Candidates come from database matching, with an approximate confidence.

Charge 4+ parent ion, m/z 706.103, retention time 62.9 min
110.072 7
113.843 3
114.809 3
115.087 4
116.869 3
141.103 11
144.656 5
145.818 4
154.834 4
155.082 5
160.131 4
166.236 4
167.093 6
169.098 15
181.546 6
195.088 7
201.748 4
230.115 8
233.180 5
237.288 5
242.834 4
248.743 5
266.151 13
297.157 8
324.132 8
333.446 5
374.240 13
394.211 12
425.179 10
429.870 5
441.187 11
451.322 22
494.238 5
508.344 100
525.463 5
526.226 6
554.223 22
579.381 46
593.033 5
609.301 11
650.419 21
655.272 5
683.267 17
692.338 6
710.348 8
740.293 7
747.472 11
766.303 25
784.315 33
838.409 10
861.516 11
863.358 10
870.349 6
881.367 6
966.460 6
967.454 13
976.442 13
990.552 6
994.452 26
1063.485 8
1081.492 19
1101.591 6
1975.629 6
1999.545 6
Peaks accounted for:
  451.322 y1
  508.344 y2
  579.381 y3
  650.419 y4
  747.472 y5
  374.240 y5++
  861.516 y7
  990.552 y8
  425.179 b4
  554.223 b5
  683.267 b6
  784.315 b7
  881.367 b8
  441.187 b8++
  994.452 b9
  1101.591 y9-NH3
  766.303 b7-H2O
  863.358 b8-H2O
  976.442 b9-H2O
  526.226 a5
  655.272 a6
  966.460 a9
  141.103 int PA-CO
  155.082 int GP
  167.093 int GH-CO
  169.098 int PA
  195.088 int GH
  230.115 int QT
  266.151 int PPA
  297.157 int PAQ
  324.132 int EGH
  394.211 int PPAQ
  609.301 int PPAQSQ
  110.072 imm. H
Top hit: TEGHEETPLPPAQSQTQEGGPAAGK(tmtpro) (very strong)
Theoretical neutral mass: 2820.3851 Da | Backbone bonds with an ion: 13 of 24 | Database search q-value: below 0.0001 | Protein's organism: Mus musculus | Observed mass: 2820.383 Da

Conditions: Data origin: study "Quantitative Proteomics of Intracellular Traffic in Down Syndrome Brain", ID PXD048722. Derived from Mus musculus. Sample conditions: strain: Ts65Dn x B6C3F1 offspring; material: cerebral cortex synaptic fraction; extract: Triton-insoluble synaptic fraction. Proteins were subjected to digestion with trypsin. Source instrument: Orbitrap Fusion.